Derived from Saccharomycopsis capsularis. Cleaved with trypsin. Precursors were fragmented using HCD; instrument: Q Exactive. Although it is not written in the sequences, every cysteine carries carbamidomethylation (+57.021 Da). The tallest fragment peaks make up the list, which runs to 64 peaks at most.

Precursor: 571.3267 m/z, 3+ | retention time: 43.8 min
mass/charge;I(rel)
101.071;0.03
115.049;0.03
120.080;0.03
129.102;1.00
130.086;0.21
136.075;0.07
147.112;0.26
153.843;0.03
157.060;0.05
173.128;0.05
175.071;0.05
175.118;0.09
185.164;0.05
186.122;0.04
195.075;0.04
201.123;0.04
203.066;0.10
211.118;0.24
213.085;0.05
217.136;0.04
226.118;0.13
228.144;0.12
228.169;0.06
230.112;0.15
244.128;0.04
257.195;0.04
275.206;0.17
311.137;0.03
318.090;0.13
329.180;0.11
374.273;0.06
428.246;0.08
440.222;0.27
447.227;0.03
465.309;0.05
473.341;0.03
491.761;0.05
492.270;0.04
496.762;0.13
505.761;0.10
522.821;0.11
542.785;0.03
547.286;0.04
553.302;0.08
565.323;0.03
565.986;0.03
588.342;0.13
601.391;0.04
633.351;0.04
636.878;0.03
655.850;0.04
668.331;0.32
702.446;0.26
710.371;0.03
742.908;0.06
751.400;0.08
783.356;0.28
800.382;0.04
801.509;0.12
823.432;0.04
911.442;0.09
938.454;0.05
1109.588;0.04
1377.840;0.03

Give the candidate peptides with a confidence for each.
ARPDIDDKVTQVVKK - 0.99

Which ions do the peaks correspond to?
147.112,y1+
275.206,y2+
374.273,y3+
473.341,y4+
601.391,y5+
702.446,y6+
801.509,y7+
465.309,y8++
522.821,y9++
636.878,y11++
742.908,y13++
228.144,b2+
440.222,b4+
553.302,b5+
668.331,b6+
783.356,b7+
911.442,b8+
505.761,b9++
129.102,y1-H2O+
130.086,y1-NH3+
257.195,y2-H2O+
211.118,b2-NH3+
447.227,b8-H2O++
496.762,b9-H2O++
547.286,b10-H2O++
710.371,b13-H2O++
565.323,precursor-H2O+++
173.128,VT-CO internal
201.123,VT internal
213.085,PD internal
228.169,KV internal
230.112,TQ internal
244.128,DK internal
329.180,VTQ internal
428.246,VTQV internal
101.071,Imm-Q